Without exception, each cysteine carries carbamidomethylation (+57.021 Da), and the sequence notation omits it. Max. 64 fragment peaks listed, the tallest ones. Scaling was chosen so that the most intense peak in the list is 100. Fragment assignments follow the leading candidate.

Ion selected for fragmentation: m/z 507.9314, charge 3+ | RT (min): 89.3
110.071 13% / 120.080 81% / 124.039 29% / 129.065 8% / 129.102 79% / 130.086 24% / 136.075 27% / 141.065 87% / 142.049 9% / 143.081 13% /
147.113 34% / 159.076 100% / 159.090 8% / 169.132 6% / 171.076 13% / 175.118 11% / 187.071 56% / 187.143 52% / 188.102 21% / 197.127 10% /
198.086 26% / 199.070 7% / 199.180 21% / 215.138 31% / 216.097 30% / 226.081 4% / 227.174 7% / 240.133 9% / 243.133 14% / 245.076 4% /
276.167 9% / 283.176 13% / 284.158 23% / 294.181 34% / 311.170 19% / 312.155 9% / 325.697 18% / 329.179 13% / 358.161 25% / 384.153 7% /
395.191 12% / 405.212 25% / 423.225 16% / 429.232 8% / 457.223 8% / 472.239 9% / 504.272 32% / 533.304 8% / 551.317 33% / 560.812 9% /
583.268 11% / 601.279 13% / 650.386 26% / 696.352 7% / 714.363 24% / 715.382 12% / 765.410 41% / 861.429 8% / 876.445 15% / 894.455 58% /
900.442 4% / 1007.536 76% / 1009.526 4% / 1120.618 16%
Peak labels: [(147.113, "y1"), (294.181, "y2"), (423.225, "y3"), (551.317, "y4"), (650.386, "y5"), (325.697, "y5^2"), (765.410, "y6"), (894.455, "y7"), (1007.536, "y8"), (504.272, "y8^2"), (1120.618, "y9"), (560.812, "y9^2"), (187.071, "b2"), (129.102, "y1-18"), (130.086, "y1-17"), (405.212, "y3-18"), (533.304, "y4-18"), (876.445, "y7-18"), (384.153, "b4-18"), (159.076, "a2"), (187.143, "TI-28 internal"), (188.102, "NT-28 internal"), (197.127, "TI-18 internal"), (198.086, "NT-18 internal"), (199.180, "IL-28 internal"), (215.138, "TI internal"), (216.097, "NT internal"), (227.174, "IL internal"), (243.133, "LE internal"), (245.076, "ED internal"), (311.170, "NTI-18 internal"), (329.179, "NTI internal"), (358.161, "LED internal"), (472.239, "EDVK internal"), (120.080, "immonium F")]
Proposed peptide: GENTILEDVKEFK, probability 0.99
Formula: C67H108N16O24; Cleavages seen: 10 of 12; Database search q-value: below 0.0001; Order taken from the database: G1-E2, N3-T4

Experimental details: The specimen is from Mytilus edulis. Conditions of this sample: material: digestive gland mitochondria; extract: phosphoprotein enrichment; treatment: normoxic control. Proteins were subjected to digestion with trypsin. Which instrument? Q Exactive.